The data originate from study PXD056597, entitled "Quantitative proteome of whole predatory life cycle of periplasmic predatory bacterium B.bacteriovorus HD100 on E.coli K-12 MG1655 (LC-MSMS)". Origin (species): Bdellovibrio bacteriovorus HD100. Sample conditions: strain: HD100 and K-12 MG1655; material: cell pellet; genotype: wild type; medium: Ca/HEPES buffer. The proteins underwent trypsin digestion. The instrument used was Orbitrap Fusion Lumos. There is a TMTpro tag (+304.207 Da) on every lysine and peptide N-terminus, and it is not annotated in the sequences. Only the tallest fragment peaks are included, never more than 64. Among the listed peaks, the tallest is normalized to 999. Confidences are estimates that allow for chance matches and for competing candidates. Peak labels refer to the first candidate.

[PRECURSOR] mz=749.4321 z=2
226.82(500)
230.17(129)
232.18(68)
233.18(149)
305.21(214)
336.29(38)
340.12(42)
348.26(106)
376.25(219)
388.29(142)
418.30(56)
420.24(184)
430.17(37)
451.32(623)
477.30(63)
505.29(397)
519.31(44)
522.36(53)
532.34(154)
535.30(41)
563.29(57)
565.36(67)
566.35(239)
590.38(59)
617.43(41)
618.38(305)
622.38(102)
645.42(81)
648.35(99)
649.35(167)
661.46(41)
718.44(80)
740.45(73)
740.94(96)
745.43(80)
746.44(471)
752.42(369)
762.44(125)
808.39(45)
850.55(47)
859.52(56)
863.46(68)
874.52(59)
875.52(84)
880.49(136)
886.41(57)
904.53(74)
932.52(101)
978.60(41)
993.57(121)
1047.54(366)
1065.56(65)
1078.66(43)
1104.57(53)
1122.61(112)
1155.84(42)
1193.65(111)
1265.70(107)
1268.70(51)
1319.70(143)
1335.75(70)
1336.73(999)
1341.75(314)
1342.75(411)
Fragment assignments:
  451.32 y1 +K
  566.35 y2 +D
  752.42 y3 +W
  880.49 y4 +Q
  993.57 y5 +L
  1122.61 y6 +E
  376.25 b1 +A
  505.29 b2 +E
  618.38 b3 +L
  746.44 b4 +Q
  932.52 b5 +W
  1047.54 b6 +D
  863.46 y4-NH3
  348.26 a1
  477.30 a2
  590.38 a3
  718.44 a4
  904.53 a5
  430.17 int. QWD
  305.21 whole tag
Best candidate: AELQWDK
Conf.: fairly confident
Alternatives: AEIQWDK - doubtful
Leucine and isoleucine cannot be told apart here.
Modified residues: only the fixed ones
Calculated mass: 1496.8484 Da
Explained intensity: 43%
Cleavages seen: 6 of 6
From protein: Nucleotide-binding protein Bd0338 (Bd0338, Q6MQW5)
Position in protein: 37-43
Species: Bdellovibrio bacteriovorus
Residues whose order the peaks leave open: none